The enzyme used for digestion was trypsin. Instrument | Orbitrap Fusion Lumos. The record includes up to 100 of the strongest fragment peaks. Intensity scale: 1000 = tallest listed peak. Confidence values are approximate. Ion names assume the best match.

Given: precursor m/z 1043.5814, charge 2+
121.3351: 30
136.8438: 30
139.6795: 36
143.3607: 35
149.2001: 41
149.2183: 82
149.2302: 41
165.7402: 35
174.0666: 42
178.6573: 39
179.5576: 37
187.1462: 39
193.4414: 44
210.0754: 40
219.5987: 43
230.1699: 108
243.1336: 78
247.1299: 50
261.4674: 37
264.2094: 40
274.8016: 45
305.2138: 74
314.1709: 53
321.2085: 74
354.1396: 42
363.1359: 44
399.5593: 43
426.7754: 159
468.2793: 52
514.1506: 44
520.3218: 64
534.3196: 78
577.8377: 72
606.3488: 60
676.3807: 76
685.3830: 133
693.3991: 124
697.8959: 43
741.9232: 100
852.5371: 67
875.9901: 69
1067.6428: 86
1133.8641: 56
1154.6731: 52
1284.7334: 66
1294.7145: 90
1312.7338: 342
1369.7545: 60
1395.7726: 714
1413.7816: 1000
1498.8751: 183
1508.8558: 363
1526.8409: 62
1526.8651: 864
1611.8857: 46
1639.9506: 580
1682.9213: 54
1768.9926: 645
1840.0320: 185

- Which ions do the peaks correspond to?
  1413.7816 -> b9, 1526.8651 -> b10, 1395.7726 -> b9-H2O, 1768.9926 -> b12, 1639.9506 -> b11, 1508.8558 -> b10-H2O, 1312.7338 -> b8, 1840.0320 -> b13, 1498.8751 -> a10, 1294.7145 -> b8-H2O, 1067.6428 -> b5, 243.1336 -> LE internal, 305.2138 -> cleaved tag, 875.9901 -> b12-H2O++, 852.5371 -> b2, 1284.7334 -> a8, 606.3488 -> b7++, 314.1709 -> LEA internal, 1154.6731 -> b6, 247.1299 -> y2

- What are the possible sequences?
  (+304.21)-K(+304.21)DGSASGTTLLEALD, 0.99

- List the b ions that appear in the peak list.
  b2, b5, b6, b7, b8, b9, b10, b11, b12 and b13.

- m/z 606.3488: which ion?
  The peak at m/z 606.3488 is assigned to b7++, which represents the first 7 residues (KDGSASG), charge 2+.

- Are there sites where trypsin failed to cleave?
  Uncut after K1; total 1.

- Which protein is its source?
  Elongation factor 1-alpha 1 (Eef1a1, P10126), residues 219 to 233.